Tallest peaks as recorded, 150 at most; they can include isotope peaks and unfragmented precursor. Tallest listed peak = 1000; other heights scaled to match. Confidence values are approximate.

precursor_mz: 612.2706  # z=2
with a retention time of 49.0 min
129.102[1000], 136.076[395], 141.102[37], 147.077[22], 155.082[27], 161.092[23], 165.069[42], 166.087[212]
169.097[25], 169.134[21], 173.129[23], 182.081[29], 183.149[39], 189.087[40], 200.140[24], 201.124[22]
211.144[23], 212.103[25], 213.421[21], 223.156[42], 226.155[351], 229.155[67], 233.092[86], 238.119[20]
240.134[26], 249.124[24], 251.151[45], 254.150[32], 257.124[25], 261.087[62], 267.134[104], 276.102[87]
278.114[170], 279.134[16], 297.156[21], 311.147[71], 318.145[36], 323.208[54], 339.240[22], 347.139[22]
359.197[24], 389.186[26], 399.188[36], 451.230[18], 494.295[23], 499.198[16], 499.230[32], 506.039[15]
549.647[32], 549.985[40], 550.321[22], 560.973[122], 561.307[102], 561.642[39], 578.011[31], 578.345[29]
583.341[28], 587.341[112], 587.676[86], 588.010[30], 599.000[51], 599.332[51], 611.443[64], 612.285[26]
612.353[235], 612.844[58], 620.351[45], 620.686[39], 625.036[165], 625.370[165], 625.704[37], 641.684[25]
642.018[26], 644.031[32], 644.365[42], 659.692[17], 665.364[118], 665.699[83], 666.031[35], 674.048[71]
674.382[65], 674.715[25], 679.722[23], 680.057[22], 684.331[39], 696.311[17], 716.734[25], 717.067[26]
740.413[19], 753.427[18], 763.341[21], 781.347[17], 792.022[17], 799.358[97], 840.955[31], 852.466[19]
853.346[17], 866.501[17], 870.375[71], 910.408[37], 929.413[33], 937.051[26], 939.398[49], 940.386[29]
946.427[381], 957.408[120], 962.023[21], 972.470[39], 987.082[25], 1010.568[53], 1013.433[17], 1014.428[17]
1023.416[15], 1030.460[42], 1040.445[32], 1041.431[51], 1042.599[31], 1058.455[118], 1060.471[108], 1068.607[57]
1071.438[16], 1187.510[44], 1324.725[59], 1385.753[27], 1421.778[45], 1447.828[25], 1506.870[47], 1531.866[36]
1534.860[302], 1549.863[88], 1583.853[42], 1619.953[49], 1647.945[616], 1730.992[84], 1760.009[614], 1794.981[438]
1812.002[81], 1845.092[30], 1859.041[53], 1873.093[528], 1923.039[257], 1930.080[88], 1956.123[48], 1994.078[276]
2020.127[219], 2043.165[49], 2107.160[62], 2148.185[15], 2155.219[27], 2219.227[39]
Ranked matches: {"YNFDRSSSTF": 0.99}
Formula: C54H74N14O19
Calculated monoisotopic mass: 1222.5255 Da
Precursor error: +1.0 ppm
Matched intensity: 18%
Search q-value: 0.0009
Protein match: Cohesin subunit SA-2 (STAG2, Q8N3U4)
Protein positions: 936-945
Measured neutral mass: 1222.527 Da
Order not fixed by the main ion series: none
Fragment assignments: 136.08 immonium Y | 946.43 y8 | 166.09 y1 | 278.11 b2 | 957.41 b8 | 1058.46 b9 | 1060.47 y9 | 267.13 y2 | 799.36 y7 | 870.38 b7 | 261.09 b2-NH3 | 1041.43 b9-NH3 | 939.40 b8-H2O | 1030.46 a9 | 684.33 y6 | 929.41 a8 | 1040.45 b9-H2O | 940.39 b8-NH3 | 249.12 y2-H2O | 696.31 b5 | 853.35 b7-NH3 | 781.35 y7-H2O

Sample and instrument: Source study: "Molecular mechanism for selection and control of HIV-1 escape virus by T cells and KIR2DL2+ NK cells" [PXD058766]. The study covers Homo sapiens and Human immunodeficiency virus 1. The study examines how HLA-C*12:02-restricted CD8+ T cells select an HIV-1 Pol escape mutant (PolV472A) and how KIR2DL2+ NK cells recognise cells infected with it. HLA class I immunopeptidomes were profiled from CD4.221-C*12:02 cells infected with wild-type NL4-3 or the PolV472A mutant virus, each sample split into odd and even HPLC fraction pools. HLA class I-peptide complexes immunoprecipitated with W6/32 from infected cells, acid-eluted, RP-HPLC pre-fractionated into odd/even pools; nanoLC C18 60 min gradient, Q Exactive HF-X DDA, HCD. Experimental condition: strain: CD4.221-C*12:02; material: B lymphoblastoid cells; treatment: HIV-1 NL4-3 PolV472A infection; genotype: virus Pol V472A mutant; time: 3 days post infection; extract: HLA class I peptides (W6/32 immunoprecipitation); fraction: even fraction pool. No protease digestion was performed before the peptides were measured.